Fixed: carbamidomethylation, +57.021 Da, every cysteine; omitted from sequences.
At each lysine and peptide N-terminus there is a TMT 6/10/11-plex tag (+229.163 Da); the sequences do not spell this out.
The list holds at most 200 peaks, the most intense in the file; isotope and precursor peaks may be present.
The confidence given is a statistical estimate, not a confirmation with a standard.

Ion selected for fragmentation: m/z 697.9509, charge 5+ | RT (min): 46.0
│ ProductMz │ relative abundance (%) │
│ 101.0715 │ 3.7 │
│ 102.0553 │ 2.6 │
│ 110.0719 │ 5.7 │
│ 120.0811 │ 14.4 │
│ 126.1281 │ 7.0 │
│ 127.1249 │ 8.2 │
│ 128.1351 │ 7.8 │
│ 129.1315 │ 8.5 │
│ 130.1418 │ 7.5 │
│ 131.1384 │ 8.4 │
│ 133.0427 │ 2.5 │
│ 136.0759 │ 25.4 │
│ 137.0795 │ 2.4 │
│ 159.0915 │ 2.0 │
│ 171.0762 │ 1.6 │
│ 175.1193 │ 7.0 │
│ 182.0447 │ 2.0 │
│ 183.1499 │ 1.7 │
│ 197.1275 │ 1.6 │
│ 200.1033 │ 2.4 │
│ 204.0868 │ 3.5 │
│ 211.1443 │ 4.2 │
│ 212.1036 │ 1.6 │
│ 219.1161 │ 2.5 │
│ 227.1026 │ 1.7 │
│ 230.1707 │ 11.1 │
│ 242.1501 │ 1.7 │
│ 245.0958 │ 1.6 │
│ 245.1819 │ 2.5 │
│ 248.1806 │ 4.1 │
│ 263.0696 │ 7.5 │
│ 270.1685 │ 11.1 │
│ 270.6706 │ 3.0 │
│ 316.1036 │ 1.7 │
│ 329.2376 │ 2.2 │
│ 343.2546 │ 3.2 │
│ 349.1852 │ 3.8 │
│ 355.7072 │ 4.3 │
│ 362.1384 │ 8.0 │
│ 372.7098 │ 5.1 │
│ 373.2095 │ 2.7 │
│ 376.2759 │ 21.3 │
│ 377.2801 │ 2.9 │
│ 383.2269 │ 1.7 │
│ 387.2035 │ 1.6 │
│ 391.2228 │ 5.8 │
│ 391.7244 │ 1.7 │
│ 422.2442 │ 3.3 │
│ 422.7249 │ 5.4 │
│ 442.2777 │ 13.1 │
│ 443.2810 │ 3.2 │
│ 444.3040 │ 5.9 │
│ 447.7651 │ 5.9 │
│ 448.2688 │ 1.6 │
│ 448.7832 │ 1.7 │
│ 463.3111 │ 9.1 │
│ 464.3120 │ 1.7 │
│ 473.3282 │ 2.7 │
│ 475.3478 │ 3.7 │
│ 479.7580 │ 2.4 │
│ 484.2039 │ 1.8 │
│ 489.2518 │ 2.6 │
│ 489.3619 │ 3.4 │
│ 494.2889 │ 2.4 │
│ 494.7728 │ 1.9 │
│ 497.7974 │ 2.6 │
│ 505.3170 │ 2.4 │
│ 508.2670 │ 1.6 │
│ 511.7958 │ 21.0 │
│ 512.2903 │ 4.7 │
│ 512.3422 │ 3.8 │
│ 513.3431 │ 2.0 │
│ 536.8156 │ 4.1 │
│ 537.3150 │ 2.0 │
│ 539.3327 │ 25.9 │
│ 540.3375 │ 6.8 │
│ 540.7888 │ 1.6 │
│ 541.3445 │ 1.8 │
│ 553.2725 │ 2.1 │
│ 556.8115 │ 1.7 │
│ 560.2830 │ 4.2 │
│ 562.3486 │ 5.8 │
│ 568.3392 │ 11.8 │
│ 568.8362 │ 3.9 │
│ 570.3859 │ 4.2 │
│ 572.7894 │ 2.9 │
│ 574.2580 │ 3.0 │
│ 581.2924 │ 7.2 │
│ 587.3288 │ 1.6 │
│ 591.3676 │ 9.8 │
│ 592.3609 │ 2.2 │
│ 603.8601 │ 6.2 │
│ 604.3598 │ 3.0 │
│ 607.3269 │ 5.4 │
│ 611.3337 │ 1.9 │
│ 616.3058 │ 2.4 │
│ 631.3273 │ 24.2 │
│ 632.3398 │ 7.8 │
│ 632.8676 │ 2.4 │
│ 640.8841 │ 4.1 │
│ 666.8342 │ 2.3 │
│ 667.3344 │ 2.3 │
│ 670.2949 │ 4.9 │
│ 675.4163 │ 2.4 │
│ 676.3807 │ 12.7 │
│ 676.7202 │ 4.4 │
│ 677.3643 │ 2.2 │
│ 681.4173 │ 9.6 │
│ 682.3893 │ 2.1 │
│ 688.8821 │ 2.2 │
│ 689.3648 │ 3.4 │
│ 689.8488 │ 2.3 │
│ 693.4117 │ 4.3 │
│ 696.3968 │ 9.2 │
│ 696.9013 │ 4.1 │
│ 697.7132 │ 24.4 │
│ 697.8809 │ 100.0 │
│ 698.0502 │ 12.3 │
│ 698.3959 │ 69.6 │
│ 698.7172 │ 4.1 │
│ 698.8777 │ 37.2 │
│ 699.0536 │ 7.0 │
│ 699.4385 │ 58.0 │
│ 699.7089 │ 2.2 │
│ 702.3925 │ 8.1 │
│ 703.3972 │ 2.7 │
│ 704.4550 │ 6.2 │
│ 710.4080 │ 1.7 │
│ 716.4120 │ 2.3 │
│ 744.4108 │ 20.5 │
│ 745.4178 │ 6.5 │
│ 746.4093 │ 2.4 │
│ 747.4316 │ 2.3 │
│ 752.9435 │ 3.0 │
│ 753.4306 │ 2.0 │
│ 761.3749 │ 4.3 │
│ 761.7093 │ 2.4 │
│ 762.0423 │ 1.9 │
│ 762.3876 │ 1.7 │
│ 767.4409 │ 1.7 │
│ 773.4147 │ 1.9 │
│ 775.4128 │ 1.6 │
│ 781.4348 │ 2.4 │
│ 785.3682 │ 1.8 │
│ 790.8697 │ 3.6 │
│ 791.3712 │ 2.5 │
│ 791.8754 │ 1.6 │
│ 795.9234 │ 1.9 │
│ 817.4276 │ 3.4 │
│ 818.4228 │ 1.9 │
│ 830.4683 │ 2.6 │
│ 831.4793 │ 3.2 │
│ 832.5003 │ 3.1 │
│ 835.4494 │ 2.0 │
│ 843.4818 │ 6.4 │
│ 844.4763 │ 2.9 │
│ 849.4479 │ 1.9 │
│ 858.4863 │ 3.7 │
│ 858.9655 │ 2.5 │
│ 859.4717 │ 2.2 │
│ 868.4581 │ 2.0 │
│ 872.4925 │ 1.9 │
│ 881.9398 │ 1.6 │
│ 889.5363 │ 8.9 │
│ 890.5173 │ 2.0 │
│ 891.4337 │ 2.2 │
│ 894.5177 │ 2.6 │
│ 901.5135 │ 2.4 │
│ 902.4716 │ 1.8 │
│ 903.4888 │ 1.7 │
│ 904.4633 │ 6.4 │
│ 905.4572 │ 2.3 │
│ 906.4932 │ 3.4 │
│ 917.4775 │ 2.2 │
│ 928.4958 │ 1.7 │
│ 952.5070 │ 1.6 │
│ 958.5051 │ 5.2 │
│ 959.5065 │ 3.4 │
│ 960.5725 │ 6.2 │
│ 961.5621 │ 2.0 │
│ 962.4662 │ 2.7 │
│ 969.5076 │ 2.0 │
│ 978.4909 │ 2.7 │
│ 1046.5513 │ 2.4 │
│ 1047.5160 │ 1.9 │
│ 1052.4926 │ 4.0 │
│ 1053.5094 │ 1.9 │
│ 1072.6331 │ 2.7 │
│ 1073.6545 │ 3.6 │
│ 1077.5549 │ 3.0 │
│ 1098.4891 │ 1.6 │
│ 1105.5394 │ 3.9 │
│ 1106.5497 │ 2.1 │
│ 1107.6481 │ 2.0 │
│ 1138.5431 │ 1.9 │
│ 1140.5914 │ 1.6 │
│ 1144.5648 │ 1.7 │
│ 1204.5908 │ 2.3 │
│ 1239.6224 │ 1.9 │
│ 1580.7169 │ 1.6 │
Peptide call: SGDAAIVDM(ox)VPGKPM(ox)CVESFSDYPPLGR - 99%
Chemical formula: C146[13C]8H243N35[15N]2O48S3 | Intensity explained: 28% | Bond coverage: 16 of 27
Matched peaks:
  102.0553 Imm-E
  120.0811 Imm-F
  126.1281 tag reporter
  127.1249 tag reporter
  128.1351 tag reporter
  129.1315 tag reporter
  130.1418 tag reporter
  131.1384 tag reporter
  133.0427 Imm-C(cam)
  136.0759 Imm-Y
  137.0795 Imm-Y M+1
  175.1193 y1
  230.1707 intact tag
  270.1685 y5^2
  270.6706 y5^2 M+1
  362.1384 internal-VDM(ox)
  442.2777 y4
  443.2810 y4 M+1
  489.2518 b3
  512.3422 internal-PGK
  513.3431 internal-PGK M+1
  539.3327 y5
  540.3375 y5 M+1
  541.3445 y5 M+2
  560.2830 b4
  631.3273 b5
  702.3925 y6
  703.3972 y6 M+1
  716.4120 a6
  744.4108 b6
  745.4178 b6 M+1
  761.3749 y18^3
  761.7093 y18^3 M+1
  762.0423 y18^3 M+2
  762.3876 internal-KPM(ox)C
  817.4276 y7
  843.4818 b7
  858.4863 b13^2
  904.4633 y8
  958.5051 b8
  959.5065 b8 M+1
  1105.5394 b9
  1106.5497 b9 M+1
  1138.5431 y10
  1204.5908 b10

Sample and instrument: The sample was sourced from Rattus norvegicus. Recorded for this sample: material: adenohypophysis; multiplexed conditions: negative control and GnRH (gonadorelin) treated. The proteins were cleaved with trypsin. The peptide ions were fragmented by HCD; the mass spectrometer was Q Exactive HF.